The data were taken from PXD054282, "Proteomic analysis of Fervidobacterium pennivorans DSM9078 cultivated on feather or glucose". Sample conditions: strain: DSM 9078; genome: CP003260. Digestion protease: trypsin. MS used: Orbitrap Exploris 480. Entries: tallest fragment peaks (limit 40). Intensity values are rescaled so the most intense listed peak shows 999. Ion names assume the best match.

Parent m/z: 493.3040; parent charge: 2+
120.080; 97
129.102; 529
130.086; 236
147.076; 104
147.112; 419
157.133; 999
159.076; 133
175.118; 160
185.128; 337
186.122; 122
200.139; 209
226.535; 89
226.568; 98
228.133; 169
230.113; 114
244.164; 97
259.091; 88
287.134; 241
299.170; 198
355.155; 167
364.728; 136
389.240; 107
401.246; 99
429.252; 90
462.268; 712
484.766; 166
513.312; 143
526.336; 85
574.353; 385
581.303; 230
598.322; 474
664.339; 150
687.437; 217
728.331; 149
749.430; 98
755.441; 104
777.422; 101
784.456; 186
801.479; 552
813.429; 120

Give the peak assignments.
129.102: y1-H2O
130.086: y1-NH3
147.112: y1
157.133: a2
185.128: b2
186.122: internal-GK
200.139: internal-LN-CO
228.133: internal-LN
299.170: b3
389.240: y3
401.246: y7^2
574.353: y5
687.437: y6
784.456: y7-NH3
801.479: y7

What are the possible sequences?
#1 ALNLGKIEK [99%]

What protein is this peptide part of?
ABC-type dipeptide transport system, periplasmic component (Ferpe_1462, H9UDD8), residues 197 to 205.

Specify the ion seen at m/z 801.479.
The peak at m/z 801.479 is the ion y7, which here means the last 7 residues (NLGKIEK), charge 1+.

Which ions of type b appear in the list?
b2 and b3.